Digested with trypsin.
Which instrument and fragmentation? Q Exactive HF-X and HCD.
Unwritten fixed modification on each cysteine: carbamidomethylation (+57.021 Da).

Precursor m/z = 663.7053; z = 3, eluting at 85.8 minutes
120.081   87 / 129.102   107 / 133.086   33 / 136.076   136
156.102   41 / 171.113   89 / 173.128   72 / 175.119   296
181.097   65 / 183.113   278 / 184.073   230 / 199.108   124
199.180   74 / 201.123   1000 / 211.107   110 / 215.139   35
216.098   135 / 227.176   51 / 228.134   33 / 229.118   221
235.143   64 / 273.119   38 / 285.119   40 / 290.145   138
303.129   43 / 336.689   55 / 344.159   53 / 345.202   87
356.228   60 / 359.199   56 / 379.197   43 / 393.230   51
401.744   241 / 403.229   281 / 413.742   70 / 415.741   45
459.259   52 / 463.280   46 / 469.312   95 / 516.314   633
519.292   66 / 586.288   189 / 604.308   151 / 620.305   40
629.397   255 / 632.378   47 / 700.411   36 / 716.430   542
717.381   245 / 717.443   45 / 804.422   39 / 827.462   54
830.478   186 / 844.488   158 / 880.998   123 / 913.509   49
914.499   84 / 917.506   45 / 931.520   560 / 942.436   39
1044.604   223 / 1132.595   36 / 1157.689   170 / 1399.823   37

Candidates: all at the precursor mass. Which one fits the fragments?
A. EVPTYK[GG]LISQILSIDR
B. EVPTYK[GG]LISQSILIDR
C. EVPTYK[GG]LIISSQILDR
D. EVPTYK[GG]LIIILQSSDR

Candidate B. Matched b and y ions per candidate: 12 for A, 14 for B, 11 for C and 9 for D.

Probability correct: 99%
Labelled peaks: [(136.076, "Y immonium"), (171.113, "internal-PT-CO"), (175.119, "y1"), (181.097, "internal-PT-H2O"), (199.108, "internal-PT"), (199.180, "internal-LI-CO"), (201.123, "a2"), (211.107, "b2-H2O"), (216.098, "internal-SQ"), (227.176, "internal-LI"), (229.118, "b2"), (273.119, "y2-NH3"), (285.119, "internal-SQS-H2O"), (290.145, "y2"), (303.129, "internal-SQS"), (356.228, "internal-K[GG]L"), (403.229, "y3"), (413.742, "y7-H2O(2+)"), (469.312, "internal-K[GG]LI"), (516.314, "y4"), (519.292, "internal-YK[GG]L"), (604.308, "internal-PTYK[GG]"), (629.397, "y5"), (632.378, "internal-YK[GG]LI"), (700.411, "y11(2+)"), (716.430, "y6"), (827.462, "y7-NH3"), (830.478, "internal-PTYK[GG]LI"), (844.488, "y7"), (880.998, "y14(2+)"), (913.509, "y8-H2O"), (914.499, "y8-NH3"), (931.520, "y8"), (1044.604, "y9"), (1157.689, "y10"), (1399.823, "y11")]